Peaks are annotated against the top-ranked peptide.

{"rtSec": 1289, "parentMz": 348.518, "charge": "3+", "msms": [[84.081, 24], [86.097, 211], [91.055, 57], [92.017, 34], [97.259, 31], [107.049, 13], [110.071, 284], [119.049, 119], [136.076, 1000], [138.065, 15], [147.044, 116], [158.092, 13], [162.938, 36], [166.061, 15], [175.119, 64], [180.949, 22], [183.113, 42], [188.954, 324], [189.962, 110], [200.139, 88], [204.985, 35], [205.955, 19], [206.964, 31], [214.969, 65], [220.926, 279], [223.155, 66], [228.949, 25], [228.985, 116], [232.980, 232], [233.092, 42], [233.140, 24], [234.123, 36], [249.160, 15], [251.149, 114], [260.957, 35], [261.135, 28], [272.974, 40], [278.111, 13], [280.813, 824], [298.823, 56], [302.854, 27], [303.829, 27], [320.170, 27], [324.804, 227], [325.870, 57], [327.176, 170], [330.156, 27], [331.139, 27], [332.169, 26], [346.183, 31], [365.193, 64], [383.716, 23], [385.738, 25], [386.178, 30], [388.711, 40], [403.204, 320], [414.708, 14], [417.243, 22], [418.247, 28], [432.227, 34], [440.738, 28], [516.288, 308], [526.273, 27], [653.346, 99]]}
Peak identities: 175.119 = y1 +R | 346.183 = y3 +GN | 403.204 = y4 +G | 516.288 = y5 +L | 653.346 = y6 +H | 327.176 = y6^2 | 383.716 = y7^2 +L | 440.738 = y8^2 +N | 278.111 = b2 +YN | 158.092 = y1-17 | 386.178 = y4-17 | 432.227 = y8-17^2 | 223.155 = int(LH-28) | 251.149 = int(LH) | 365.193 = int(NLH) | 86.097 = imm(L/I) | 110.071 = imm(H) | 136.076 = imm(Y)
First choice: YNLHLGGNR
Conf.: very strong, 99%
Could also be: -
Modifications: none | Formula: C45H70N16O13 | Calculated mass: 1042.5308 Da | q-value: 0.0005

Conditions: Digest: trypsin. Spectra were acquired by HCD fragmentation.